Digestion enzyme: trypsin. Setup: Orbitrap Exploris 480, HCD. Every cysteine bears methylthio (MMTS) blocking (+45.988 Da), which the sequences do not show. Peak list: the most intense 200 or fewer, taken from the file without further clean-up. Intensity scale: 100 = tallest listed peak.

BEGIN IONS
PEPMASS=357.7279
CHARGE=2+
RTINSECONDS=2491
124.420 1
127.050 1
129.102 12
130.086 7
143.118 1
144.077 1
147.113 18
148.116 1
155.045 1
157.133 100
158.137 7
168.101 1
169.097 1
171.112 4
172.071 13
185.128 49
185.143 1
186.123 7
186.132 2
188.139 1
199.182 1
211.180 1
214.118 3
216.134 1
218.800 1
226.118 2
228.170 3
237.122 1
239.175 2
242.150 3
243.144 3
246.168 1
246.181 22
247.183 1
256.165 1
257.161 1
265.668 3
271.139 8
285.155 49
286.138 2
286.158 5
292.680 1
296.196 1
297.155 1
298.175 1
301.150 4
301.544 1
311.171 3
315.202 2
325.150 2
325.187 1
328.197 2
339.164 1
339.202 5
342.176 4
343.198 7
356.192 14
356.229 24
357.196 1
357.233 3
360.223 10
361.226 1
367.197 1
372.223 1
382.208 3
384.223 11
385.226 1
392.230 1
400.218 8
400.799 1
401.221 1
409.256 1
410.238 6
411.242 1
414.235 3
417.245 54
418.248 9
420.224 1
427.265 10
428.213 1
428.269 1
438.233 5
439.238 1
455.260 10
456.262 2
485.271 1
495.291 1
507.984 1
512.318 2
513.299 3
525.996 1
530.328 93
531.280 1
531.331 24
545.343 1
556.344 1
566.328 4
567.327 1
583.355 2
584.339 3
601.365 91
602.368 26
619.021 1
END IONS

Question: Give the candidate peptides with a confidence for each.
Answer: LALGNVK
Confidence: near certain

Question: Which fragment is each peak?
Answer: 147.11 (y1), 246.18 (y2), 360.22 (y3), 417.25 (y4), 530.33 (y5), 265.67 (y5++), 601.37 (y6), 185.13 (b2), 129.10 (y1-H2O), 130.09 (y1-NH3), 228.17 (y2-H2O), 343.20 (y3-NH3), 400.22 (y4-NH3), 513.30 (y5-NH3), 584.34 (y6-NH3), 157.13 (a2), 143.12 (LG-CO internal), 144.08 (GN-CO internal), 171.11 (LG internal), 172.07 (GN internal), 186.12 (NV-CO internal), 214.12 (NV internal), 242.15 (ALG internal), 271.14 (GNV internal), 285.16 (LGN internal), 356.19 (ALGN internal), 384.22 (LGNV internal), 148.12 (y1 M+1), 158.14 (a2 M+1), 186.13 (b2 M+1), 247.18 (y2 M+1), 286.16 (LGN internal M+1), 357.20 (ALGN internal M+1), 361.23 (y3 M+1), 385.23 (LGNV internal M+1), 401.22 (y4-NH3 M+1), 418.25 (y4 M+1), 531.33 (y5 M+1), 602.37 (y6 M+1)